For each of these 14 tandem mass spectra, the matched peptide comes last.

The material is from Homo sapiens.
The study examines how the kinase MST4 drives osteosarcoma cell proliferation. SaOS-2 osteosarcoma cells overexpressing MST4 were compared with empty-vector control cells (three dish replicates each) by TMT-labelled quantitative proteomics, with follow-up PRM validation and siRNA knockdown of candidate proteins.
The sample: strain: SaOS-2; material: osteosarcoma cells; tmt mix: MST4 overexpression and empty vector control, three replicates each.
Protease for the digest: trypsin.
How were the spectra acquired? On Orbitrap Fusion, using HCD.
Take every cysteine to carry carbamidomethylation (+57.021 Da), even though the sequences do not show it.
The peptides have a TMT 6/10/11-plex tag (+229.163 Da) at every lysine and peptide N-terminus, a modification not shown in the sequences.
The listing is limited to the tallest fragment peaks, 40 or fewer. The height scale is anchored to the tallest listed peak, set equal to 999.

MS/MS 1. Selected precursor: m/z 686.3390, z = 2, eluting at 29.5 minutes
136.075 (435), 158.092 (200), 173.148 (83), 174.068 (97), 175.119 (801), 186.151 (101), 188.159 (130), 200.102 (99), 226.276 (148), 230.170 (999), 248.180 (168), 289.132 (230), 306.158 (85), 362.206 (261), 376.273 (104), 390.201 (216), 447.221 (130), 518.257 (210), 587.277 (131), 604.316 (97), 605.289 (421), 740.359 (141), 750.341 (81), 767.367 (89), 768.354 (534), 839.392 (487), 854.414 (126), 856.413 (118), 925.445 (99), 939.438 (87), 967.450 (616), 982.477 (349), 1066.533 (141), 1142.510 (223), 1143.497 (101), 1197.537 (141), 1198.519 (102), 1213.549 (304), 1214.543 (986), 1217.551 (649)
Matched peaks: 175.119 y1, 306.158 y2, 604.316 y5, 854.414 y7, 925.445 y8, 982.477 y9, 390.201 b1, 447.221 b2, 518.257 b3, 605.289 b4, 768.354 b5, 839.392 b6, 967.450 b7, 1066.533 b8, 1197.537 b9, 158.092 y1-NH3, 289.132 y2-NH3, 587.277 b4-H2O, 750.341 b5-H2O, 362.206 a1, 740.359 a5, 200.102 internal AQ, 136.075 Y immonium, 230.170 whole tag
Plausible peptides:
#1 CGASYAQVMR | 99%
Monoisotopic mass: 1370.6638 Da
Source protein: Thioredoxin reductase 2, mitochondrial (TXNRD2, Q9NNW7)

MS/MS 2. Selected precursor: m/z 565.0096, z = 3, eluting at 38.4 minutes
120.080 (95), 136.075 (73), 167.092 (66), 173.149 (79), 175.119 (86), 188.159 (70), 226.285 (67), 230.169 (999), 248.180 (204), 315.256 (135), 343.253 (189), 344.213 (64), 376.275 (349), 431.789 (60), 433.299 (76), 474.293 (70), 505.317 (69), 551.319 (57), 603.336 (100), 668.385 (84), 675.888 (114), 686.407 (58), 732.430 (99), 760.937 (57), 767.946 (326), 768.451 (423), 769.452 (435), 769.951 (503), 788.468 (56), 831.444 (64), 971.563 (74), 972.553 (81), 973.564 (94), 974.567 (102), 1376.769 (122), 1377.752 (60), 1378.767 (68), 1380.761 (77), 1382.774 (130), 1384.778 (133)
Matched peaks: 376.275 y1, 505.317 y2, 431.789 y3++, 675.888 y7++, 343.253 b1, 474.293 b2, 603.336 b3, 831.444 b5, 315.256 a1, 230.169 whole tag
Plausible peptides:
#1 LMEVEKEK | 99%
Monoisotopic mass: 1692.0100 Da
Source protein: Nucleoprotein TPR (TPR, P12270)

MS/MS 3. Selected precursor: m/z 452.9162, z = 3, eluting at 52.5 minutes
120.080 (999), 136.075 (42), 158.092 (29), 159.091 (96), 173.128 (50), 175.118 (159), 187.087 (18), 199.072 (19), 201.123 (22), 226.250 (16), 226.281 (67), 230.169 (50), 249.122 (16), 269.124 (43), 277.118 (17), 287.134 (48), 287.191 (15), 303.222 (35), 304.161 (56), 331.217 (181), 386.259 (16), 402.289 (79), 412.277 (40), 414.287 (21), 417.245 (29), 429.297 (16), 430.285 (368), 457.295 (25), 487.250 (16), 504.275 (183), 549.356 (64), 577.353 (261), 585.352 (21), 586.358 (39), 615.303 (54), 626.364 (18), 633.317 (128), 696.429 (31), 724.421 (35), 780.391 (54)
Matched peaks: 175.118 y1, 304.161 y2, 417.245 y3, 504.275 y4, 633.317 y5, 780.391 y6, 331.217 b1, 430.285 b2, 577.353 b3, 724.421 b4, 158.092 y1-NH3, 287.134 y2-NH3, 487.250 y4-NH3, 615.303 y5-H2O, 412.277 b2-H2O, 303.222 a1, 402.289 a2, 549.356 a3, 696.429 a4, 173.128 internal SL-CO, 201.123 internal SL, 249.122 internal FE-CO, 277.118 internal FE, 120.080 F immonium, 230.169 whole tag
Plausible peptides:
#1 TVFFESLER | 99%
Monoisotopic mass: 1355.7288 Da
Source protein: Ubiquitin-like modifier-activating enzyme 6 (UBA6, A0AVT1)

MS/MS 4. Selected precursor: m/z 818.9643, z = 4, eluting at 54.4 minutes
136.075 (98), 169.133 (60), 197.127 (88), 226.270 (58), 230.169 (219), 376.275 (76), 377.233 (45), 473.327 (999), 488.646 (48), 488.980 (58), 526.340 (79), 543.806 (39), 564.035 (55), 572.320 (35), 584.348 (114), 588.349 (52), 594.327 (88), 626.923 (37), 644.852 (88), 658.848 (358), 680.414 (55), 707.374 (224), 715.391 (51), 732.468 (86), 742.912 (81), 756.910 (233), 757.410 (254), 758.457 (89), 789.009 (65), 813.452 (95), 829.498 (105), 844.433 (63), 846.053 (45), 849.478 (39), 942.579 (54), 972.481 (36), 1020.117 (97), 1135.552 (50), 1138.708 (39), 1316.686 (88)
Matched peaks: 584.348 y5, 715.391 y6, 844.433 y7, 972.481 y8, 1135.552 y9, 626.923 b5++, 732.468 b7++, 488.646 b7+++, 789.009 b8++, 526.340 b8+++, 564.035 b9+++, 1020.117 b12++, 680.414 b12+++, 136.075 Y immonium, 230.169 whole tag, 488.980 b7+++ M+1
Plausible peptides:
#1 KPKPNPNLLFSDVYQEMPAQLR | 90%
Monoisotopic mass: 3271.8360 Da
Source protein: 2-oxoisovalerate dehydrogenase subunit alpha, mitochondrial (BCKDHA, P12694)

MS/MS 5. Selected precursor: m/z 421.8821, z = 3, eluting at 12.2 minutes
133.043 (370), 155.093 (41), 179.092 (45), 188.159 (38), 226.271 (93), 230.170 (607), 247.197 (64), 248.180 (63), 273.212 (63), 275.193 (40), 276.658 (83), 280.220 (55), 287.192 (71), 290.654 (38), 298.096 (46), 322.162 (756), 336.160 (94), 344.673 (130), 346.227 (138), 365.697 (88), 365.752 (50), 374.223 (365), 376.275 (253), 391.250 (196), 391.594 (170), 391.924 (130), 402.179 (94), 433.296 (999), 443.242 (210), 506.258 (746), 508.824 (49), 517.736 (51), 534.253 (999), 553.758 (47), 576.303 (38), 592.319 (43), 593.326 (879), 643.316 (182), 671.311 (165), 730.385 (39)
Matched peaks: 376.275 y1, 433.296 y2, 593.326 y3, 730.385 y4, 365.697 y4++, 287.192 b1, 374.223 b2, 534.253 b3, 671.311 b4, 336.160 b4++, 576.303 y3-NH3, 346.227 a2, 506.258 a3, 643.316 a4, 298.096 internal CH, 133.043 C(cam) immonium, 230.170 whole tag
Plausible peptides:
#1 GSCHCGK | 99%
Monoisotopic mass: 1262.6266 Da
Source protein: Integrin beta-like protein 1 (ITGBL1, O95965)

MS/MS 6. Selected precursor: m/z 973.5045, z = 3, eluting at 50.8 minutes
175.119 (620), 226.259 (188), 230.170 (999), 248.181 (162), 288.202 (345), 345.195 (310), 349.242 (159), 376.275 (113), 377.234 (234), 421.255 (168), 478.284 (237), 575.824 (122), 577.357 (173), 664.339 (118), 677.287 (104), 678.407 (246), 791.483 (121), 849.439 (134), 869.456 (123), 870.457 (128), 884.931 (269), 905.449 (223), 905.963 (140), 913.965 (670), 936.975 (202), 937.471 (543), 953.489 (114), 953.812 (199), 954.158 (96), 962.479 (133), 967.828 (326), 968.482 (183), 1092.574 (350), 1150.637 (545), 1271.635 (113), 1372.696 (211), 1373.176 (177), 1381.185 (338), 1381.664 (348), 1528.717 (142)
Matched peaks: 175.119 y1, 421.255 y3, 664.339 y5, 1150.637 y7, 575.824 y7++, 849.439 y11++, 913.965 y12++, 1271.635 y19++, 377.234 b1, 478.284 b2, 577.357 b3, 678.407 b4, 791.483 b5, 1092.574 b8, 884.931 b13++, 1372.696 b19++, 905.449 y12-NH3++, 962.479 y13-H2O++, 349.242 a1, 967.828 p-NH3+++, 230.170 whole tag
Plausible peptides:
#1 FTVTIGEDEREFDKENEVFR | 99%
Monoisotopic mass: 2917.4863 Da
Source protein: Zinc finger CCCH domain-containing protein 18 (ZC3H18, Q86VM9)

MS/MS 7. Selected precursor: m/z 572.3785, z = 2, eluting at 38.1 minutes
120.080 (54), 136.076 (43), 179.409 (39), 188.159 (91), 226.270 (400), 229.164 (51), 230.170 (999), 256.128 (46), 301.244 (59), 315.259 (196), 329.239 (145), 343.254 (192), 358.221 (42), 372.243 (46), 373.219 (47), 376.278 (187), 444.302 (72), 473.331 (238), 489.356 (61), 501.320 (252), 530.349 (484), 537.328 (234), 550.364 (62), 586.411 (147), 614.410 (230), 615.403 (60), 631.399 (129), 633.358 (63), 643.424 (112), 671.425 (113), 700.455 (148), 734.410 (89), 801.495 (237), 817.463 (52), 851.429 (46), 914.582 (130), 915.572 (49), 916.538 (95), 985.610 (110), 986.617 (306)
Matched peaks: 376.278 y1, 473.331 y2, 530.349 y3, 643.424 y4, 700.455 y5, 801.495 y6, 343.254 b1, 444.302 b2, 501.320 b3, 614.410 b4, 671.425 b5, 315.259 a1, 586.411 a4, 230.170 whole tag
Plausible peptides:
#1 LTGIGPK | 99%
Monoisotopic mass: 1142.7429 Da
Source protein: Calmodulin-regulated spectrin-associated protein 2 (CAMSAP2, Q08AD1)

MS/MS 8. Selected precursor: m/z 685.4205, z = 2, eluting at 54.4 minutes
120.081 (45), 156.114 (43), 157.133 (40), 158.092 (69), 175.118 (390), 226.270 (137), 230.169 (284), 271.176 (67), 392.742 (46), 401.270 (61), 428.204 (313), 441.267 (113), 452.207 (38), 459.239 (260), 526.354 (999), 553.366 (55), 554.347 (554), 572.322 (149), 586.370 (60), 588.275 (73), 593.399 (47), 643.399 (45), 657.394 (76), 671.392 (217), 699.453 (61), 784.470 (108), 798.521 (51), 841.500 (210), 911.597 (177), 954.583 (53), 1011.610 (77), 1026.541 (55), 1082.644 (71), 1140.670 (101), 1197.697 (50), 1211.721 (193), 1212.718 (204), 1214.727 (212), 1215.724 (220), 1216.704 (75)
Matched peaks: 175.118 y1, 586.370 y6, 699.453 y7, 798.521 y8, 911.597 y9, 459.239 b3, 572.322 b4, 671.392 b5, 784.470 b6, 841.500 b7, 954.583 b8, 1011.610 b9, 1082.644 b10, 158.092 y1-NH3, 271.176 y2-NH3, 643.399 a5, 230.169 whole tag
Plausible peptides:
#1 GGDLVLGLGALR | 99%
Monoisotopic mass: 1368.8292 Da
Source protein: Intermediate conductance calcium-activated potassium channel protein 4 (KCNN4, O15554)

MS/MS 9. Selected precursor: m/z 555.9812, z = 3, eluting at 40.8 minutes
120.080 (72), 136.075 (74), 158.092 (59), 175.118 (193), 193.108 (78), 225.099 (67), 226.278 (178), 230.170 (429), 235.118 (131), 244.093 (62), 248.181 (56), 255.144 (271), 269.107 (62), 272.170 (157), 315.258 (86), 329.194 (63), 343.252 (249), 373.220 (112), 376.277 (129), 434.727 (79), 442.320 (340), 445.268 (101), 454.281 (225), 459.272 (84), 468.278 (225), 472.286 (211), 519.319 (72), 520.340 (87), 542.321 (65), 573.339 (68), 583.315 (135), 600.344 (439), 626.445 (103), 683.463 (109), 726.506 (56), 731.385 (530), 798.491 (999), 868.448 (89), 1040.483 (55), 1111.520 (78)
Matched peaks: 175.118 y1, 272.170 y2, 373.220 y3, 472.286 y4, 600.344 y5, 731.385 y6, 868.448 y7, 434.727 y7++, 1040.483 y9, 1111.520 y10, 343.252 b1, 442.320 b2, 626.445 b4, 683.463 b5, 798.491 b6, 468.278 b7++, 158.092 y1-NH3, 255.144 y2-NH3, 454.281 y4-H2O, 583.315 y5-NH3, 459.272 b7-H2O++, 315.258 a1, 244.093 internal AGD, 269.107 internal HM, 230.170 whole tag
Plausible peptides:
#1 LVLAGDHMQVTPR | 99%
Monoisotopic mass: 1664.9235 Da
Source protein: 3'-5' exoribonuclease HELZ2 (HELZ2, Q9BYK8)

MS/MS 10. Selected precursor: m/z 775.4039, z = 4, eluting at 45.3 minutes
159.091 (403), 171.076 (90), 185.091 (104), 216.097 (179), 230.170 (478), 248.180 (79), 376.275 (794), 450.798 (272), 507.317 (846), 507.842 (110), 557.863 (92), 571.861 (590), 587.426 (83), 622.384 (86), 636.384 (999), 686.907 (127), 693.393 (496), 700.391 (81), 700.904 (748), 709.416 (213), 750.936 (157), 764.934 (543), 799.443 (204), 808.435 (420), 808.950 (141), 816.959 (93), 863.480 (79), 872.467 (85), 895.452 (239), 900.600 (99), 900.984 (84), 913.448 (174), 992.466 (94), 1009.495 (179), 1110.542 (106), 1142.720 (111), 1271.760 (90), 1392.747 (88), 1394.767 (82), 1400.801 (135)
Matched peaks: 376.275 y1, 507.317 y2, 693.393 y3, 895.452 y5, 1009.495 y6, 1110.542 y7, 587.426 b1, 450.798 b4++, 1142.720 b6, 571.861 b6++, 1271.760 b7, 636.384 b7++, 1400.801 b8, 700.904 b8++, 764.934 b9++, 900.984 b12++, 992.466 y6-NH3, 799.443 b10-H2O++, 863.480 b11-H2O++, 216.097 internal QS, 159.091 W immonium, 230.170 whole tag
Plausible peptides:
#1 KIAELEEEQSQGSTTNSDWMK | 99%
Monoisotopic mass: 3097.5846 Da
Source protein: Microtubule-associated protein 1B (MAP1B, P46821)

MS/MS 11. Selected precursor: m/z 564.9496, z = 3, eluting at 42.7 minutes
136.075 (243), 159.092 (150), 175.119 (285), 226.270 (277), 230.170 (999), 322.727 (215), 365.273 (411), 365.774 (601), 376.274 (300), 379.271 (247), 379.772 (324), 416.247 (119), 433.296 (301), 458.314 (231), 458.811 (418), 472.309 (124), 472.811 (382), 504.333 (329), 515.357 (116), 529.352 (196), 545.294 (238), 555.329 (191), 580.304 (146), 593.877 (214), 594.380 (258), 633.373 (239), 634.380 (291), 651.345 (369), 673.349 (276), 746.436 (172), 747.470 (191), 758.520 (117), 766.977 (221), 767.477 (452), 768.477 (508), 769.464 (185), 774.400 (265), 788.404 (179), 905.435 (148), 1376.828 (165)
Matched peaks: 175.119 y1, 580.304 y4, 651.345 y5, 788.404 y6, 416.247 b1, 545.294 b2, 673.349 b3, 774.400 b4, 905.435 b5, 136.075 Y immonium, 159.092 W immonium, 230.170 whole tag
Plausible peptides:
#1 WEQTMHAIYER | 99%
Monoisotopic mass: 1691.8293 Da
Source protein: Malonyl-CoA-acyl carrier protein transacylase, mitochondrial (MCAT, Q8IVS2)

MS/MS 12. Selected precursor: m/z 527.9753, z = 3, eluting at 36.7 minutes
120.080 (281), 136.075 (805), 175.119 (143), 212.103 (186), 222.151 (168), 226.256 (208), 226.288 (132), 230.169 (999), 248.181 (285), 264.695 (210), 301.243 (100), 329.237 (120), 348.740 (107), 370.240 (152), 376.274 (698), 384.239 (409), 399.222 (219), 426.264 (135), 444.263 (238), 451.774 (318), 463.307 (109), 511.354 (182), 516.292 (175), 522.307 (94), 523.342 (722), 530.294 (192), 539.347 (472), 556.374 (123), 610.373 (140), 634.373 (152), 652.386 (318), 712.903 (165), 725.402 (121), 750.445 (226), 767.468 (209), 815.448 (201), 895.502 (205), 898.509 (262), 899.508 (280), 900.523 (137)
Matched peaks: 376.274 y1, 523.342 y2, 652.386 y3, 815.448 y4, 222.151 b2++, 556.374 b3, 767.468 b5, 384.239 b5++, 530.294 b7++, 634.373 y3-H2O, 399.222 y4-H2O++, 426.264 b2-NH3, 539.347 b3-NH3, 750.445 b5-NH3, 212.103 internal PN, 120.080 F immonium, 136.075 Y immonium, 230.169 whole tag
Plausible peptides:
#1 RGIPNYEFK | 99%
Monoisotopic mass: 1580.9081 Da
Source protein: Ubiquitin recognition factor in ER-associated degradation protein 1 (UFD1, Q92890)

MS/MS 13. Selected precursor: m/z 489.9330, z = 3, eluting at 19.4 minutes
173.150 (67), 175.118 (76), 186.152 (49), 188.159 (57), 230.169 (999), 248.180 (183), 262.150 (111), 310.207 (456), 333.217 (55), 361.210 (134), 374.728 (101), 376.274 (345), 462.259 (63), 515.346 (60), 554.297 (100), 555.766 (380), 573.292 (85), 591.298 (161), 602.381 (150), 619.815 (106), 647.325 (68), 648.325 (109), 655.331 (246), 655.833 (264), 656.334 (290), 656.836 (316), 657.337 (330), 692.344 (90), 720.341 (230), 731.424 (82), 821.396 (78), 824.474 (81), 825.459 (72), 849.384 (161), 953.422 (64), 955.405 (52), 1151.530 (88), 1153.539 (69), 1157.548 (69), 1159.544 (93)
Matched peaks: 376.274 y1, 310.207 y3++, 374.728 y4++, 554.297 y7++, 361.210 b1, 591.298 b3, 720.341 b4, 849.384 b5, 515.346 y2-NH3, 602.381 y3-NH3, 731.424 y4-NH3, 573.292 b3-H2O, 333.217 a1, 462.259 a2, 692.344 a4, 230.169 whole tag
Plausible peptides:
#1 METEESRK | 98%
Monoisotopic mass: 1466.7805 Da
Source protein: GTP-binding protein 4 (GTPBP4, Q9BZE4)

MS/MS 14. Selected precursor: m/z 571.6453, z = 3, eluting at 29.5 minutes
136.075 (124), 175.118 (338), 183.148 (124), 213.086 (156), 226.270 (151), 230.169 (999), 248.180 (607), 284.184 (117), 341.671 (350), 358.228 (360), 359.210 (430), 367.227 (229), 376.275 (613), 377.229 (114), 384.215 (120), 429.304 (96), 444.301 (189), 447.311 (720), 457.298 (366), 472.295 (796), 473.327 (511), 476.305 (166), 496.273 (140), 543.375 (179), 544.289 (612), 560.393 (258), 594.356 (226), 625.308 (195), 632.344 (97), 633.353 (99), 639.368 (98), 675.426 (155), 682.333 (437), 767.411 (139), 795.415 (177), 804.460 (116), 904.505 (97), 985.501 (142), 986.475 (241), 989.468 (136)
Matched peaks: 376.275 y1, 447.311 y2, 560.393 y3, 675.426 y4, 804.460 y5, 367.227 b1, 496.273 b2, 625.308 b3, 682.333 b4, 341.671 b4++, 795.415 b5, 543.375 y3-NH3, 230.169 whole tag
Plausible peptides:
#1 HEEGLNEDLAK | 99%
Monoisotopic mass: 1711.9147 Da
Source protein: SNF-related serine/threonine-protein kinase (SNRK, Q9NRH2)